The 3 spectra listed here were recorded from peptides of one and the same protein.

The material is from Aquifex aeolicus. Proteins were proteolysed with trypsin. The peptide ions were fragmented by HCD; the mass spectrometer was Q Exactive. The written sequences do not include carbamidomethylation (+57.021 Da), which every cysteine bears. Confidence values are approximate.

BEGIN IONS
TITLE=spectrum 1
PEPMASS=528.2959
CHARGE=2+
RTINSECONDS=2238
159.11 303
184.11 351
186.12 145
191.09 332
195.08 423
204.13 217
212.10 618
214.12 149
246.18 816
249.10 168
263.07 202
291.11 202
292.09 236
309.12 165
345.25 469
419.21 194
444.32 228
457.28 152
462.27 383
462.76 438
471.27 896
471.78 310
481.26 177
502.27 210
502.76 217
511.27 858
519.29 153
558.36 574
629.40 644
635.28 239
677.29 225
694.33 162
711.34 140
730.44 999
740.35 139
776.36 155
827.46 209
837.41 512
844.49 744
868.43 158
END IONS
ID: NPNTANVVVK (prob. 0.99)
Assigned peaks:
* 246.18 = y2 +VK
* 345.25 = y3 +V
* 444.32 = y4 +V
* 558.36 = y5 +N
* 629.40 = y6 +A
* 730.44 = y7 +T
* 844.49 = y8 +N
* 471.27 = y9(2+) +P
* 212.10 = b2 +NP
* 711.34 = b7
* 827.46 = y8-17
* 462.27 = y9-18(2+)
* 462.76 = y9-17(2+)
* 195.08 = b2-17
* 309.12 = b3-17
* 184.11 = a2
* 519.29 = precursor-18(2+)
* 186.12 = NV-28 internal
* 214.12 = NV internal

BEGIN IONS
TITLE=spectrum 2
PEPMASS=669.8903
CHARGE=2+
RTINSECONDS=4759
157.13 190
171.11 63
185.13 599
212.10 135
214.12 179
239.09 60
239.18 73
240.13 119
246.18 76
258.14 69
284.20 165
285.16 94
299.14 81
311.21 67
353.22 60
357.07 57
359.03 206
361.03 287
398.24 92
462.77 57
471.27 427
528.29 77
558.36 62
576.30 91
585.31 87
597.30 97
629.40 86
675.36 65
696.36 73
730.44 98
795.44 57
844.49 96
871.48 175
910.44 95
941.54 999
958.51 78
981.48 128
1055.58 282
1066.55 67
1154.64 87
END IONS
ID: IAVNPNTANVVVK (prob. 0.99)
Assigned peaks:
* 246.18 = y2 +VK
* 558.36 = y5 +NVV
* 629.40 = y6 +A
* 730.44 = y7 +T
* 844.49 = y8 +N
* 941.54 = y9 +P
* 471.27 = y9(2+)
* 1055.58 = y10 +N
* 528.29 = y10(2+)
* 1154.64 = y11 +V
* 185.13 = b2 +IA
* 284.20 = b3 +V
* 398.24 = b4 +N
* 462.77 = y9-17(2+)
* 157.13 = a2
* 171.11 = AV internal
* 212.10 = NP internal
* 214.12 = VN internal
* 285.16 = AVN internal
* 597.30 = PNTANV internal

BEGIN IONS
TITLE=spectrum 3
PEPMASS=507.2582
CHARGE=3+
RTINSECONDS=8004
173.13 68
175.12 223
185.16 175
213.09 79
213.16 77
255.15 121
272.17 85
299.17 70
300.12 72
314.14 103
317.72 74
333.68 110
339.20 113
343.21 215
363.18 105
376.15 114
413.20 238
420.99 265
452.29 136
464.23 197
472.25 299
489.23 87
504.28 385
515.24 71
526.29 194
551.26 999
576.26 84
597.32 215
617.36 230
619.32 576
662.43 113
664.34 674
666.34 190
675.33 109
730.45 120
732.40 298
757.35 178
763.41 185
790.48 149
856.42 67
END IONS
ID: PSEVLACVLSTMGR (prob. 0.99)
Assigned peaks:
* 175.12 = y1 +R
* 363.18 = y3 +MG
* 464.23 = y4 +T
* 551.26 = y5 +S
* 664.34 = y6 +L
* 763.41 = y7 +V
* 314.14 = b3 +PSE
* 413.20 = b4 +V
* 526.29 = b5 +L
* 597.32 = b6 +A
* 757.35 = b7 +C
* 856.42 = b8 +V
* 489.23 = y9-17(2+)
* 185.16 = VL-28 internal
* 213.16 = VL internal

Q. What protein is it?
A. Uncharacterized protein aq_142 (aq_142, O66537).

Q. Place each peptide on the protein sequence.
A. PSEVLACVLSTMGR (74-87), IAVNPNTANVVVK (98-110), NPNTANVVVK (101-110).

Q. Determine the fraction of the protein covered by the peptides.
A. Coverage by residue: 27 of 146 (18%).